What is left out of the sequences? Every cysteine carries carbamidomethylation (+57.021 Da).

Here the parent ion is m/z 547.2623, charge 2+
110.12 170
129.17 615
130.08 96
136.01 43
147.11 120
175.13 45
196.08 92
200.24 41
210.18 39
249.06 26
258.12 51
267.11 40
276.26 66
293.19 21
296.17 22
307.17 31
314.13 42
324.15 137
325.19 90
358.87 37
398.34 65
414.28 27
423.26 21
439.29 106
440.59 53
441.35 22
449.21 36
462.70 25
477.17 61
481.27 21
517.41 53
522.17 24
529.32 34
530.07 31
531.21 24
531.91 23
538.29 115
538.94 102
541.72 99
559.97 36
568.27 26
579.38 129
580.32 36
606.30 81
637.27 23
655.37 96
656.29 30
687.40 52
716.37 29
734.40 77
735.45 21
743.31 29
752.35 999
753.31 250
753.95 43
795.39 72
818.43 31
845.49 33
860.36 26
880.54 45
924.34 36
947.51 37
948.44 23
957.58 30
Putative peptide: [Formyl]-NAKPSEYEK (prob. 80%)
Peak identities:
mz,ion
147.11,y(1)
276.26,y(2)
568.27,y(4)
752.35,y(6)
880.54,y(7)
818.43,b(7)
947.51,b(8)
129.17,y(1)-H2O
734.40,y(6)-H2O
196.08,b(2)-H2O
324.15,b(3)-H2O
439.29,y(3) or b(4)
655.37,y(5) or b(6)
538.29,prec-H2O++
753.31,y(6) isotope
948.44,b(8) isotope

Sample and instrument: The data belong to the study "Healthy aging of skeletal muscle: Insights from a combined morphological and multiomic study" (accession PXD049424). The sample was prepared from Homo sapiens. The sample: material: skeletal muscle biopsy; clinical group: healthy (no neuromuscular disorder); extract: whole tissue protein lysate, tryptic digest. Protease used: trypsin. Instrument = Orbitrap Fusion Lumos; fragmentation = HCD. Fragment m/z values are accurate only to about 0.5.